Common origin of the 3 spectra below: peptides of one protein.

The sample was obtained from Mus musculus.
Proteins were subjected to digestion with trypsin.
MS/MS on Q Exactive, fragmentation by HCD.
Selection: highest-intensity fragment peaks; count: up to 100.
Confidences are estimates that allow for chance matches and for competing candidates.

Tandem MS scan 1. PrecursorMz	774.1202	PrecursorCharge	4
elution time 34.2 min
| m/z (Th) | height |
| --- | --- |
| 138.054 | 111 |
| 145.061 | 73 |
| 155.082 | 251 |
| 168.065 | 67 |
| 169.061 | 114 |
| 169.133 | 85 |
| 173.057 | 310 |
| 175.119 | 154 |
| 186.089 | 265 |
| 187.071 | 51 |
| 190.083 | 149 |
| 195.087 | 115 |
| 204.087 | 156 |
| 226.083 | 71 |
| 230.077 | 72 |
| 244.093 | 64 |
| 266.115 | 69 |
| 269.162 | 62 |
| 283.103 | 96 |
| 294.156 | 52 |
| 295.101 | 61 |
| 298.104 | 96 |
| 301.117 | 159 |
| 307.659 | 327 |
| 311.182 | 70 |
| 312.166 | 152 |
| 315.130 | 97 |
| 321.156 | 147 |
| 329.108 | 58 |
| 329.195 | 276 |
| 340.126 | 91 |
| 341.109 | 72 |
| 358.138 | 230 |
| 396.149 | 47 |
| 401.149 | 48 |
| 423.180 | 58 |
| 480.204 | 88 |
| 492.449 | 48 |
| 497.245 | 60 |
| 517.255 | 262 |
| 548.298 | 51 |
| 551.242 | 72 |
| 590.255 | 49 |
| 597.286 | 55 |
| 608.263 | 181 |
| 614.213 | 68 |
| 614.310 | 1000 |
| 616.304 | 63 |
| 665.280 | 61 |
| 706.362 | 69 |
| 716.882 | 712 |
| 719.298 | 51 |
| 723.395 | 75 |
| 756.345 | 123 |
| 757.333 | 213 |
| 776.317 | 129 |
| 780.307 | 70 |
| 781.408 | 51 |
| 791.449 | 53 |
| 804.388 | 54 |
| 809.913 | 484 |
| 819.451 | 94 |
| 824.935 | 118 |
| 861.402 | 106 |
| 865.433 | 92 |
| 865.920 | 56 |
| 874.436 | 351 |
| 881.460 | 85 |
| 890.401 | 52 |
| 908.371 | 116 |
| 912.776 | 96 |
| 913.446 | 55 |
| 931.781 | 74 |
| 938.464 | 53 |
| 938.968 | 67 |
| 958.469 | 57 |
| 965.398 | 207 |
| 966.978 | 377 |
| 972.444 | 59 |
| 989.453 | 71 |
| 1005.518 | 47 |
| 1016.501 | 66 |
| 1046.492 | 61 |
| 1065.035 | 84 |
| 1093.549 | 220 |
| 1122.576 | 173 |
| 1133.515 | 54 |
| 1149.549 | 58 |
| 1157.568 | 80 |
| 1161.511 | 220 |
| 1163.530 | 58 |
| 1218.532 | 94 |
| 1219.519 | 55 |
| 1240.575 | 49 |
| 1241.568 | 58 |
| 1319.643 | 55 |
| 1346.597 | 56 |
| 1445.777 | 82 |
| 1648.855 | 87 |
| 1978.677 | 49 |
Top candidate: GDQGPMGHQGPVGQEGEPGRPGSPGLPGMPGR
Certainty: 0.99
Assignments: 145.061 a_2 | 155.082 internal GP | 169.061 internal EG-H2O | 173.057 b_2 | 175.119 y_1 | 186.089 internal QG | 187.071 internal EG | 195.087 internal GH | 244.093 internal DQ | 283.103 b_3-H2O | 301.117 b_3 | 307.659 y_6²⁺ | 311.182 y_3-H2O | 312.166 y_3-NH3 | 315.130 internal GQE | 329.195 y_3 | 340.126 b_4-H2O | 341.109 b_4-NH3 | 358.138 b_4 | 423.180 internal PMGH | 517.255 y_5 | 551.242 internal PMGHQ | 597.286 y_6-NH3 | 608.263 internal PMGHQG | 614.310 y_6 | 665.280 b_14-NH3²⁺ | 716.882 y_15²⁺ | 780.307 b_8 | 781.408 y_16²⁺ | 809.913 y_17²⁺ | 865.433 y_18-H2O²⁺ | 865.920 y_18-NH3²⁺ | 874.436 y_18²⁺ | 881.460 y_9 | 908.371 b_9 | 912.776 y_28³⁺ | 931.781 y_29³⁺ | 938.464 y_19²⁺ | 938.968 y_19²⁺ isotope | 958.469 y_20-NH3²⁺ | 965.398 b_10 | 966.978 y_20²⁺ | 1016.501 y_21²⁺ | 1065.035 y_22²⁺ | 1093.549 y_23²⁺ | 1122.576 y_12 | 1133.515 a_12 | 1157.568 y_24²⁺ | 1161.511 b_12 | 1218.532 b_13 | 1240.575 b_26²⁺ | 1346.597 b_14

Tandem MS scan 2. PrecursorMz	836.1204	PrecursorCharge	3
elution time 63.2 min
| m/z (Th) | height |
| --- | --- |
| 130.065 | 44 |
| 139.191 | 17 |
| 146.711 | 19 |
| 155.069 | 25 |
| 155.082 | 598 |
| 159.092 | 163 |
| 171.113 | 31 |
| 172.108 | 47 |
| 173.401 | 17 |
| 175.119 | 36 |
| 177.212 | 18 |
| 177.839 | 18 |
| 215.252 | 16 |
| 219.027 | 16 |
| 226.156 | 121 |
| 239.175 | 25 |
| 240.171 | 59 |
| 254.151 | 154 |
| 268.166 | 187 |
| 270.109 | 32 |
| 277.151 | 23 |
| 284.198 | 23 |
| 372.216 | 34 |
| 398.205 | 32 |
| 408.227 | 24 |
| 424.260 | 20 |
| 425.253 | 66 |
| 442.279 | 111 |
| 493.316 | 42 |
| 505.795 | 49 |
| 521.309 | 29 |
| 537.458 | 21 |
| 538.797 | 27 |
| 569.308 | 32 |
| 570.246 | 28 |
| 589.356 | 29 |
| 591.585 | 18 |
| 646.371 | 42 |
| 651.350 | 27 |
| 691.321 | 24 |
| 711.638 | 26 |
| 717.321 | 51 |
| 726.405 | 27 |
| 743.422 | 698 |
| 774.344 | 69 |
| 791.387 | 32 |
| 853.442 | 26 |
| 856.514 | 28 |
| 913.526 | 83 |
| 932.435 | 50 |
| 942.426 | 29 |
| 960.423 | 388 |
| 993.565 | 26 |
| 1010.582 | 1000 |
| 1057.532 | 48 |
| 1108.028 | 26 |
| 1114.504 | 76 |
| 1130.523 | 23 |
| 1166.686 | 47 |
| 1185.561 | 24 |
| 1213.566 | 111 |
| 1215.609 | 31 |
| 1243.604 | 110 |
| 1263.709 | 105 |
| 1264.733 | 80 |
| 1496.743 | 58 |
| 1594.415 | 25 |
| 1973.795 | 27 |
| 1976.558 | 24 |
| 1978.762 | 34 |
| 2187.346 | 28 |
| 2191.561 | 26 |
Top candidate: IGIPGDKGDFGWPGVPGLPGFPGIR
Certainty: 0.99
Assignments: 155.082 internal PG | 159.092 immonium W | 171.113 b_2 | 175.119 y_1 | 254.151 internal PGV | 268.166 internal GIP | 270.109 internal PGD | 284.198 b_3 | 372.216 y_7²⁺ | 398.205 internal PGDK | 408.227 internal PGVPG | 425.253 y_4-NH3 | 442.279 y_4 | 505.795 y_10²⁺ | 521.309 internal PGVPGL | 569.308 internal PGLPGF | 589.356 y_5 | 646.371 y_6 | 726.405 y_7-NH3 | 743.422 y_7 | 853.442 b_9 | 856.514 y_8 | 913.526 y_9 | 993.565 y_10-NH3 | 1010.582 y_10 | 1057.532 b_11 | 1166.686 y_12 | 1243.604 b_12 | 1263.709 y_13 | 1496.743 b_15

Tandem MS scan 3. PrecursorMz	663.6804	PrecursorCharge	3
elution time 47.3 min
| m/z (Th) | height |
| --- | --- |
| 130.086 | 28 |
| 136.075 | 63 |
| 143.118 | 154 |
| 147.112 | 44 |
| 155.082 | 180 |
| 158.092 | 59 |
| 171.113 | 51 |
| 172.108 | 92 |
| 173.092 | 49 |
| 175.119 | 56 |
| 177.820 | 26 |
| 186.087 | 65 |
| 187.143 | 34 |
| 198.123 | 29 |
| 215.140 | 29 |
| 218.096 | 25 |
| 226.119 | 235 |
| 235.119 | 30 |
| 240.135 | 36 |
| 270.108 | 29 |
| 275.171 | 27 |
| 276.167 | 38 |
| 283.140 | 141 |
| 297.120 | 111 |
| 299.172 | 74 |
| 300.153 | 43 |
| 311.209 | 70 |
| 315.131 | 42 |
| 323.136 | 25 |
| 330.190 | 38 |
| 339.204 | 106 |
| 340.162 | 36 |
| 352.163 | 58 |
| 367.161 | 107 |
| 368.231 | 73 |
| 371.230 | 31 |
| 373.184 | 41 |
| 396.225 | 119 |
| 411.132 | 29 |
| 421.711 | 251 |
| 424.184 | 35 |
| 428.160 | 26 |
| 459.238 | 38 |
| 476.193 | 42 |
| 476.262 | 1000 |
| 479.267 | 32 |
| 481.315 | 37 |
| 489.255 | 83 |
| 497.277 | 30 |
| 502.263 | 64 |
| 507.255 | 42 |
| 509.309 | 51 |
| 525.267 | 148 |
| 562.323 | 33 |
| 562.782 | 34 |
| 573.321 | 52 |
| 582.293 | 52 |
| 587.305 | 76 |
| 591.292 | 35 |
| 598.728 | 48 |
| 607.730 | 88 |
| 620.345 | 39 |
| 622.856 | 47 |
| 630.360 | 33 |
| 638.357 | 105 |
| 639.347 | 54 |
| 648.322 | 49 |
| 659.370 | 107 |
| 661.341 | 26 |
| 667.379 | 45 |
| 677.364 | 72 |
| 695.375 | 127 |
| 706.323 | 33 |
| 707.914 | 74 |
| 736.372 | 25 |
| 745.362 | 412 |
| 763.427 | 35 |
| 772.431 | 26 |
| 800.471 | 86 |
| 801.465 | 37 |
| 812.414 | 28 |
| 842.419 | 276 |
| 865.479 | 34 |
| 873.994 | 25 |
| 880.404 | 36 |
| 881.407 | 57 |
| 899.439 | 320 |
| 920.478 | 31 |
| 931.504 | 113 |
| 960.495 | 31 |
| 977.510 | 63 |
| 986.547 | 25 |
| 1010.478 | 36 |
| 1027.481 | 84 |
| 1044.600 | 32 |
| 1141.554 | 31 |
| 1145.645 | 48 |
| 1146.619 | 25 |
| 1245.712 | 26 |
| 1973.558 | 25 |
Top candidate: GLPGALGEIGPQGPPGDPGFR
Certainty: 0.98
Assignments: 143.118 a_2 | 155.082 internal PG | 158.092 y_1-NH3 | 171.113 b_2 | 175.119 y_1 | 186.087 internal QG | 198.123 internal PQ-CO | 226.119 internal PQ | 270.108 internal PGD | 283.140 internal GPQ | 299.172 internal GALG | 300.153 internal LGE | 339.204 internal LPGA | 340.162 internal GPQG | 367.161 internal PPGD | 368.231 a_5 | 373.184 y_7²⁺ | 396.225 b_5 | 421.711 y_8²⁺ | 424.184 internal PGDPG | 459.238 y_4-NH3 | 476.262 y_4 | 481.315 a_6 | 509.309 b_6 | 525.267 internal PGALGE | 562.782 y_11²⁺ | 591.292 y_5 | 667.379 a_8 | 677.364 b_8-H2O | 695.375 b_8 | 745.362 y_7 | 842.419 y_8 | 865.479 b_10 | 899.439 y_9 | 1010.478 y_10-NH3
Likely also present: KTDELPQLVTLPHPNLHGPEILDVPSTVQK [z=5] - 147.112 y_1 | 275.171 y_2 | 562.323 y_5 | 587.305 b_5 | 659.370 y_6 | 812.414 b_7 | 986.547 y_9

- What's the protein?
  Collagen alpha-2(IV) chain (Col4a2, P08122).